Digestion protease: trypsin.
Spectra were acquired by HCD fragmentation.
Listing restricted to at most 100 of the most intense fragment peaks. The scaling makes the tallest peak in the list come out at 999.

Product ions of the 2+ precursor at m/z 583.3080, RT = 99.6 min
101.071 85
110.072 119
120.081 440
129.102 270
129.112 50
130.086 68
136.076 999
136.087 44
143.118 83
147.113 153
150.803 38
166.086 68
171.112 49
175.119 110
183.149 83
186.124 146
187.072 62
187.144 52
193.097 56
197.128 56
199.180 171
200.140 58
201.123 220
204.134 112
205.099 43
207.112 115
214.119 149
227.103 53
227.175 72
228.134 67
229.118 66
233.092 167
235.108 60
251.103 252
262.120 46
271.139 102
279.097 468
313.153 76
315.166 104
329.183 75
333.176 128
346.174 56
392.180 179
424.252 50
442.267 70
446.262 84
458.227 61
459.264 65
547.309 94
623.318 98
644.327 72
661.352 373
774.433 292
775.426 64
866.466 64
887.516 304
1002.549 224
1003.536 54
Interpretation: YDLLNTLEGK, probability 99%
Elemental formula: C52H84N12O18
Monoisotopic mass: 1164.6027 Da
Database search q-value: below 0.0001
Measured neutral mass: 1164.601 Da
Ions assigned:
  147.11 y1+
  204.13 y2+
  333.18 y3+
  446.26 y4+
  547.31 y5+
  661.35 y6+
  774.43 y7+
  887.52 y8+
  1002.55 y9+
  279.10 b2+
  392.18 b3+
  129.10 y1-H2O+
  130.09 y1-NH3+
  186.12 y2-H2O+
  315.17 y3-H2O+
  644.33 y6-NH3+
  251.10 a2+
  187.07 int(EG)
  199.18 int(LL-CO)
  200.14 int(LN-CO)
  201.12 int(DL-CO)
  227.18 int(LL)
  228.13 int(LN)
  229.12 int(DL)
  329.18 int(LNT)
  442.27 int(LLNT)
  458.23 int(NTLE)
  136.08 immonium Y